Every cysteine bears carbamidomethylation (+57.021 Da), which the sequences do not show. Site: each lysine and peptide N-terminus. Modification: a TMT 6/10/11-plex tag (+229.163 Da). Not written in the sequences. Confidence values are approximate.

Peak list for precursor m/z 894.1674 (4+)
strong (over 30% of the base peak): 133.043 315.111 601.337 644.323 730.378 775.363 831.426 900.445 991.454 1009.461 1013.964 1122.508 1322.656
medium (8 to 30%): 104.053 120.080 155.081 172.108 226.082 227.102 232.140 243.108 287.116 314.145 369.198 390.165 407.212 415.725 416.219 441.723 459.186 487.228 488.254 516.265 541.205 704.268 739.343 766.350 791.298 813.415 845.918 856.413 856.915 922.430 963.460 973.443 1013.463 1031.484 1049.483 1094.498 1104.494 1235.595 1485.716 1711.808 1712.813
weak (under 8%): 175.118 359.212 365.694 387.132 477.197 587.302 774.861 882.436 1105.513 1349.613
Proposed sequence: EELETCMINQAPGCPEYSILSFMGAFHGR - 99%
Chemical formula: C152[13C]4H238N39[15N]O48S4 | Precursor mass error: +0.1 ppm | Share of listed intensity explained: 74% | Bonds covered: 20 of 28 | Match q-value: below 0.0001 | Taxon: Felis catus | Neutral mass: 3572.640 Da | Residues the ladder does not order: M7-N9, Q10-A11, P12-C14, P15-E16, S18-L20
Annotated peaks:
  104.053 imm. M
  120.080 imm. F
  133.043 imm. C(cam)
  155.081 int PG
  175.118 y1
  227.102 int PE
  232.140 y2
  243.108 int NQ
  314.145 int NQA
  315.111 int PGC
  359.212 b1
  369.198 y3
  387.132 int CPE
  390.165 int PEY
  477.197 int PEYS
  487.228 int MINQ
  488.254 b2
  516.265 y4
  541.205 int PGCPE
  587.302 y5
  601.337 b3
  644.323 y6
  704.268 int PGCPEY
  730.378 b4
  775.363 y7
  813.415 b5-H2O
  831.426 b5
  856.413 y15^2
  856.915 y15^2 13C
  922.430 y8
  963.460 a6
  973.443 b6-H2O
  991.454 b6
  1009.461 y9
  1013.463 y18^2
  1013.964 y18^2 13C
  1104.494 b7-H2O
  1105.513 y10-NH3
  1322.656 y12
  1349.613 b9
  1485.716 y13
  1711.808 y15
  1712.813 y15 13C

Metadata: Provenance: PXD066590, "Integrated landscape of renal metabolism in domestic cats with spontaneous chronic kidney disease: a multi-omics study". The sample derives from Felis catus. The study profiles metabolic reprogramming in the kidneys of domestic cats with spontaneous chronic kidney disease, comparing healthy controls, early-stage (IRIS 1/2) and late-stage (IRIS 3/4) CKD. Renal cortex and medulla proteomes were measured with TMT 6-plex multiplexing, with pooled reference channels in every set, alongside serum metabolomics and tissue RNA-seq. Recorded for this sample: material: kidney cortex. The digest was prepared with trypsin. For these measurements the instrument was Orbitrap Fusion Lumos.